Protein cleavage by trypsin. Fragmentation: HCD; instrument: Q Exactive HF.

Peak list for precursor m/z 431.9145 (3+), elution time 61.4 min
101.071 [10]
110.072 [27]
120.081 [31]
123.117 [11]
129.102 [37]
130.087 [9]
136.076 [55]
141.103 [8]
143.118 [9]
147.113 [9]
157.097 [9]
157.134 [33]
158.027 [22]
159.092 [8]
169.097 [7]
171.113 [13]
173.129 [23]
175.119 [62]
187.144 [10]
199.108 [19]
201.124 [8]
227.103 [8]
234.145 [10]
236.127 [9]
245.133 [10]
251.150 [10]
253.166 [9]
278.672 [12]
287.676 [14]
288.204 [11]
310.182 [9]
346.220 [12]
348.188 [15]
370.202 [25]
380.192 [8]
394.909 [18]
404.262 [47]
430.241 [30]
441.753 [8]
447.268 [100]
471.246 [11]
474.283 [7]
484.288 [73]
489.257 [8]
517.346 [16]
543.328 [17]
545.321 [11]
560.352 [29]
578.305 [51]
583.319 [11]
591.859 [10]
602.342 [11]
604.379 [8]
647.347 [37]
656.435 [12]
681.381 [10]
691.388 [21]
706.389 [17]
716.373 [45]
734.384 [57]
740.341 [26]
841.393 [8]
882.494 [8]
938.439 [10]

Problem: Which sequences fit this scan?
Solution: IRVDYSITK[+43.0058]R
Probability: 90%

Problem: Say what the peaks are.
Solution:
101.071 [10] unknown
110.072 [27] unknown
120.081 [31] unknown
123.117 [11] unknown
129.102 [37] unknown
130.087 [9] unknown
136.076 [55] Imm-Y
141.103 [8] unknown
143.118 [9] unknown
147.113 [9] unknown
157.097 [9] unknown
157.134 [33] unknown
158.027 [22] unknown
159.092 [8] unknown
169.097 [7] unknown
171.113 [13] unknown
173.129 [23] internal SI-CO
175.119 [62] y1
187.144 [10] unknown
199.108 [19] unknown
201.124 [8] internal SI
227.103 [8] unknown
234.145 [10] unknown
236.127 [9] unknown
245.133 [10] unknown
251.150 [10] unknown
253.166 [9] b2-NH3
278.672 [12] unknown
287.676 [14] unknown
288.204 [11] unknown
310.182 [9] unknown
346.220 [12] y2
348.188 [15] unknown
370.202 [25] unknown
380.192 [8] unknown
394.909 [18] unknown
404.262 [47] unknown
430.241 [30] y3-NH3
441.753 [8] unknown
447.268 [100] y3
471.246 [11] unknown
474.283 [7] unknown
484.288 [73] b4
489.257 [8] unknown
517.346 [16] unknown
543.328 [17] y4-NH3
545.321 [11] unknown
560.352 [29] y4
578.305 [51] unknown
583.319 [11] unknown
591.859 [10] unknown
602.342 [11] unknown
604.379 [8] unknown
647.347 [37] b5
656.435 [12] unknown
681.381 [10] unknown
691.388 [21] unknown
706.389 [17] a6
716.373 [45] b6-H2O
734.384 [57] b6
740.341 [26] unknown
841.393 [8] unknown
882.494 [8] unknown
938.439 [10] unknown

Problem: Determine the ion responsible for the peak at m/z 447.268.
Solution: The peak at m/z 447.268 comes from y3, that is, the last 3 residues (TKR), charge 1+.

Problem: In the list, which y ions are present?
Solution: y1, y2, y3 and y4.